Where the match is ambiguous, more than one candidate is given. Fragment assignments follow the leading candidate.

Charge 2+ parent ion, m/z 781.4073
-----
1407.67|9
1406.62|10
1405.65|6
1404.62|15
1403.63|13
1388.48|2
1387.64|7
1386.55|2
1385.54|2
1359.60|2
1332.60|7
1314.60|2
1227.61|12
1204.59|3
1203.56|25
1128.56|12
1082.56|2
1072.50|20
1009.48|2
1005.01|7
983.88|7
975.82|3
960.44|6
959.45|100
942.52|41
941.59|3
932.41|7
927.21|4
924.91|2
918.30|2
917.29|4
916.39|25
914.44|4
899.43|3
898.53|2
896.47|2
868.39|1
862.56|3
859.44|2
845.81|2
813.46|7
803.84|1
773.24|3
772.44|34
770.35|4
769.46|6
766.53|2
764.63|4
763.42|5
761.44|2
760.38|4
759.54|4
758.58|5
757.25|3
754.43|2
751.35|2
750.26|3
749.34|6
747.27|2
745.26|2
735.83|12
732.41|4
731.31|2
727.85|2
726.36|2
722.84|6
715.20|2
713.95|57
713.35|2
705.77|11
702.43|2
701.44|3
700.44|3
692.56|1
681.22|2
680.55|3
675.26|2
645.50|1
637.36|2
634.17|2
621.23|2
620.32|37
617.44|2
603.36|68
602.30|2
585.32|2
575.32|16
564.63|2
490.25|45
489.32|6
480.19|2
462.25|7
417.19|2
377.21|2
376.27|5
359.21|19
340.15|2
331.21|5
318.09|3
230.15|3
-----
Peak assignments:
- 318.09: y2-NH3
- 331.21: a1
- 359.21: b1
- 417.19: y3-NH3
- 462.25: a2
- 480.19: y7++
- 490.25: b2
- 575.32: a3
- 603.36: b3
- 620.32: y4
- 621.23: y4 M+1
- 700.44: b4
- 731.31: y5-H2O
- 749.34: y5
- 750.26: y5 M+1
- 772.44: precursor-H2O++
- 813.46: b5
- 942.52: b6
- 959.45: y7
- 960.44: y7 M+1
- 1072.50: y8
- 1128.56: b7
- 1203.56: y9
- 1204.59: y9 M+1
- 1227.61: b8
- 1387.64: b9
- 1388.48: b9 M+1
First choice: [TMT6plex]-EMIPIEWVC[Carbamidomethyl]R
Confidence: secure, 99%
Modifications: a TMT 6/10/11-plex tag on the N-terminus and carbamidomethylation on C9 | Formula: C67[13C]4H113N16[15N]O18S2 | Calculated monoisotopic mass: 1560.7995 Da | Backbone bonds with an ion: 9 of 9 | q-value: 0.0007 | Protein: Bifunctional phosphoribosylaminoimidazole carboxylase/phosphoribosylaminoimidazole succinocarboxamide synthetase (PAICS, P22234) | Residues: 92-101 | Observed mass: 1560.800 Da | Termini: one end was not made by the enzyme | Order not fixed by the main ion series: none

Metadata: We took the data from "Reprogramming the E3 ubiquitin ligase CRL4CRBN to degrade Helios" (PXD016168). Species sampled: Homo sapiens. Sample details: run type: fraction series; strain: Jurkat; material: cells; health: T-cell acute lymphoblastic leukemia cell line; time: 4 hours; tmt channels: vehicle (DMSO) x3, ALV1 1 µM, ALV2 1 µM; fraction: 5. Protease: trypsin. Fragmentation by CID; spectra measured on Orbitrap Fusion Lumos. The fragment scans are low resolution (about ±0.5 m/z).